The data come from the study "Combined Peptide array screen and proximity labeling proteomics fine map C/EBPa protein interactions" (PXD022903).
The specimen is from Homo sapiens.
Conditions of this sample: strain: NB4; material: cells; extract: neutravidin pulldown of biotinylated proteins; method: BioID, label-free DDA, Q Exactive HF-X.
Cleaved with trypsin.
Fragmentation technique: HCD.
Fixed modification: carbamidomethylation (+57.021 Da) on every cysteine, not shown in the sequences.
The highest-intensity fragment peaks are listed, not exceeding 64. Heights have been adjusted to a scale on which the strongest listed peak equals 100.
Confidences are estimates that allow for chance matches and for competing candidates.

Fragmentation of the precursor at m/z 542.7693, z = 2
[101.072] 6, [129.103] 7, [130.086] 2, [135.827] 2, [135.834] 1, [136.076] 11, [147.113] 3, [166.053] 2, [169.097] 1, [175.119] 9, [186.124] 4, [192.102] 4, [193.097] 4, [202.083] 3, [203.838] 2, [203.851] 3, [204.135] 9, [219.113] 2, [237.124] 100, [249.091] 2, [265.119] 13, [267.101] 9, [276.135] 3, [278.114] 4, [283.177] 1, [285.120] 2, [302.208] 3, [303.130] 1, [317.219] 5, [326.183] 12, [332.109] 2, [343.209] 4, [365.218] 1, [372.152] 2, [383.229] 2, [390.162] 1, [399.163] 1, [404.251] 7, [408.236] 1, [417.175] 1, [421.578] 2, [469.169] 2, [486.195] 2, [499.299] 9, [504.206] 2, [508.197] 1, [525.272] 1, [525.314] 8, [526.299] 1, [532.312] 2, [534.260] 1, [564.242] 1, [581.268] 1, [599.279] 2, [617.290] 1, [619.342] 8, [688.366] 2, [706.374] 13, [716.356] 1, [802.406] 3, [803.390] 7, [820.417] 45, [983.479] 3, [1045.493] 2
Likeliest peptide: TYNSSQSIGK
Conf.: firm, 99%
Explained intensity: 70% | Cleavages seen: 9 of 9 | From protein: Zinc finger protein 292 (ZNF292, O60281) | Protein positions: 1108-1117 | Organism: Homo sapiens | Observed mass: 1083.524 Da
Labelled peaks: 101.072 immonium Q | 129.103 y1-18 | 130.086 y1-17 | 136.076 immonium Y | 147.113 y1 | 186.124 y2-18 | 202.083 NS internal | 204.135 y2 | 237.124 a2 | 265.119 b2 | 278.114 YN internal | 285.120 SSQ-18 internal | 303.130 SSQ internal | 317.219 y3 | 390.162 SSQS internal | 404.251 y4 | 417.175 NSSQ internal | 532.312 y5 | 534.260 prec-17^2+ | 619.342 y6 | 688.366 y7-18 | 706.374 y7 | 802.406 y8-18 | 803.390 y8-17 | 820.417 y8 | 983.479 y9